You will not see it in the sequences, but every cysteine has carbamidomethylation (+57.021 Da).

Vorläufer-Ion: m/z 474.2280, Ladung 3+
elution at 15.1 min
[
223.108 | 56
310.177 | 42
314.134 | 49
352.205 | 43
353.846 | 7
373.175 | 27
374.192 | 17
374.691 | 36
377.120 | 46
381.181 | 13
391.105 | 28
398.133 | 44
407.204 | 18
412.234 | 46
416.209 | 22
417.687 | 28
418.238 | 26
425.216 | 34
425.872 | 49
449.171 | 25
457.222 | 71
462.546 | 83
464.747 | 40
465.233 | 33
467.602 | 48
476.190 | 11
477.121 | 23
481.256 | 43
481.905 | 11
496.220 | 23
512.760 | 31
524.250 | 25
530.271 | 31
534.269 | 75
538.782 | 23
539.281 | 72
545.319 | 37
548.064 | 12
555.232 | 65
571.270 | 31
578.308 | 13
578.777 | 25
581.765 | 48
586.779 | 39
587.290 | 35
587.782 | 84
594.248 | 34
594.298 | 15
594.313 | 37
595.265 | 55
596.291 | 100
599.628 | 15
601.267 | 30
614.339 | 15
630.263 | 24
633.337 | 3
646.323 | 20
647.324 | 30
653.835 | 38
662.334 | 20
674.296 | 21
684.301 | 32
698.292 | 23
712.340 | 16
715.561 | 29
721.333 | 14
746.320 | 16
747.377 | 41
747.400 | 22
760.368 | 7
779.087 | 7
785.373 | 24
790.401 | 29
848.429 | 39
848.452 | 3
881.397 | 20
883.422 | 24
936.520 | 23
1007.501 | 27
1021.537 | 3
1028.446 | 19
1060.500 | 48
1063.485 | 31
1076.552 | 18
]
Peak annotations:
- y2, 310.177
- y6 2+, 374.192
- y7-NH3 2+, 416.209
- y8 2+, 481.256
- y4, 534.269
- y9 2+, 538.782
- b5-H2O, 555.232
- y10-H2O 2+, 586.779
- y10-NH3 2+, 587.290
- y5, 633.337
- y11 2+, 646.323
- b6, 674.296
- y6, 747.377
- y7, 848.429
- y9, 1076.552
Sequence: ETNN(+0.98)LTNVHSYK
How sure: likely, 75%
Close rivals: ETN(+0.98)NLTNVHSYK [unlikely, 20%]
The doubt is over which residue is modified.
Source protein: Large ribosomal subunit protein eL28z (RPL28A, O82204)
Species: Arabidopsis thaliana
Neutral mass: 1419.662 Da

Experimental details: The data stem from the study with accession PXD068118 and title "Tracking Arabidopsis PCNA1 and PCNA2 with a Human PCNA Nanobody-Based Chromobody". The specimen is from Arabidopsis thaliana. Sample conditions: material: flower buds; genotype: pPCNA1-PCNA1-TagRFP expressing; treatment: pull-down with RFP-Trap; extract: formaldehyde cross-linked RFP-Trap immunoprecipitate. Enzyme: trypsin. Recorded on timsTOF Pro 2.